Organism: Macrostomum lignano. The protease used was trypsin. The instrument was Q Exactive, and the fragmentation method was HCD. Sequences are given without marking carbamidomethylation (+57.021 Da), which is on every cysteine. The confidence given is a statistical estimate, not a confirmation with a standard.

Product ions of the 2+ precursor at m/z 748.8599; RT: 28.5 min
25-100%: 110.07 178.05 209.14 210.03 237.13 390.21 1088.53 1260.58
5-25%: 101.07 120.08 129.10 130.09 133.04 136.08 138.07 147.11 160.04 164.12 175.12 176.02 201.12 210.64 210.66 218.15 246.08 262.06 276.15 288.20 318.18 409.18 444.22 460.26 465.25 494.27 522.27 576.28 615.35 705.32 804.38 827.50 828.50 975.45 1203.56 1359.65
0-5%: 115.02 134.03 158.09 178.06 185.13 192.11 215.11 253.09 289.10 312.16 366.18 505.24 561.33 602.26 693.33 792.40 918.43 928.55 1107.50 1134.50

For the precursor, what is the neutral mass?
1495.705 Da. Working: subtract the proton mass 1.00728 from the m/z, then multiply by 2.

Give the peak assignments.
a2 209.14 | immonium H 110.07 | y13 1260.58 | b2 237.13 | y4 390.21 | y11 1088.53 | y1 175.12 | b4 409.18 | y10 975.45 | y14 1359.65 | y7 705.32 | y6 576.28 | b3-H2O 276.15 | b5 522.27 | y12 1203.56 | y8 804.38 | a5 494.27 | y1-NH3 158.09 | b11 1107.50 | b8 792.40 | y5 505.24 | b7 693.33 | y9 918.43 | y2-NH3 215.11

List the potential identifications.
HVGDLGNVEADASGR, 99%